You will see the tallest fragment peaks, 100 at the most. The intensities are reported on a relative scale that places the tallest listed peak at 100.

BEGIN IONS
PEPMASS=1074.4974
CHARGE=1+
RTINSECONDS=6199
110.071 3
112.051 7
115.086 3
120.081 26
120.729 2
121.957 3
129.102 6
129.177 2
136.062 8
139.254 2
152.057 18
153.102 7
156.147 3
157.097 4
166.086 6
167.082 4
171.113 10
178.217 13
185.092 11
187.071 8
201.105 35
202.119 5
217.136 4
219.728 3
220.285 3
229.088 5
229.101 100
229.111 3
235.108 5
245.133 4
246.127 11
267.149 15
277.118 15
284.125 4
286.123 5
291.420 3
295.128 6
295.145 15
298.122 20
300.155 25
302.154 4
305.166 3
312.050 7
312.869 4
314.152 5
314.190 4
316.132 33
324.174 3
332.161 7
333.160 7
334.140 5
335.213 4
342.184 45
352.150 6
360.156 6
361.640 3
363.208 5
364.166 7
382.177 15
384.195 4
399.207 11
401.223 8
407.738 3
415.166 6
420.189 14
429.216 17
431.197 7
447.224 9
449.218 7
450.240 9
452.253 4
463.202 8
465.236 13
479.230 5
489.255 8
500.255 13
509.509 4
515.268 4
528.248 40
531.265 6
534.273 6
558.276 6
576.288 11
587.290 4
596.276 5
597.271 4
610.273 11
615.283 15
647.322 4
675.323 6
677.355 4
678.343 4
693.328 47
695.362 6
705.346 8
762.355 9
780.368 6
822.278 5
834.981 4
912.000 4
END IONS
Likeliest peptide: FFSPMLGEF
Confidence in the match: secure
Modified residues: none; Molecular formula: C53H71N9O13S; Monoisotopic mass: 1073.4892 Da; Intensity explained: 45%; Bonds covered: 7 of 8; Protein's organism: Homo sapiens
Interpreted peaks:
m/z 166.086: y1 +F
m/z 295.128: y2 +E
m/z 352.150: y3 +G
m/z 465.236: y4 +L
m/z 596.276: y5 +M
m/z 693.328: y6 +P
m/z 295.145: b2 +FF
m/z 382.177: b3 +S
m/z 479.230: b4 +P
m/z 610.273: b5 +M
m/z 780.368: b7 +LG
m/z 277.118: y2-H2O
m/z 334.140: y3-H2O
m/z 447.224: y4-H2O
m/z 675.323: y6-H2O
m/z 705.346: b6-H2O
m/z 267.149: a2
m/z 298.122: int. SPM-H2O
m/z 300.155: int. LGE
m/z 302.154: int. MLG
m/z 314.152: int. FSP-H2O
m/z 316.132: int. SPM
m/z 332.161: int. FSP
m/z 342.184: int. PML
m/z 399.207: int. PMLG
m/z 429.216: int. SPML
m/z 431.197: int. MLGE
m/z 463.202: int. FSPM
m/z 528.248: int. PMLGE
m/z 120.081: imm F

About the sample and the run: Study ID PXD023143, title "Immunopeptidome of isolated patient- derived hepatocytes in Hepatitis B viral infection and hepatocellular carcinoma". The sample under study is from Homo sapiens. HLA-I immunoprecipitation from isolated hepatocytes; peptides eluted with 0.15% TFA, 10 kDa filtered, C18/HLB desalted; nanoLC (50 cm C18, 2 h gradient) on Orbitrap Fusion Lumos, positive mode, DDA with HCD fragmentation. Proteolytic digestion was not part of the sample preparation. MS instrument: Orbitrap Fusion Lumos | fragmentation: HCD.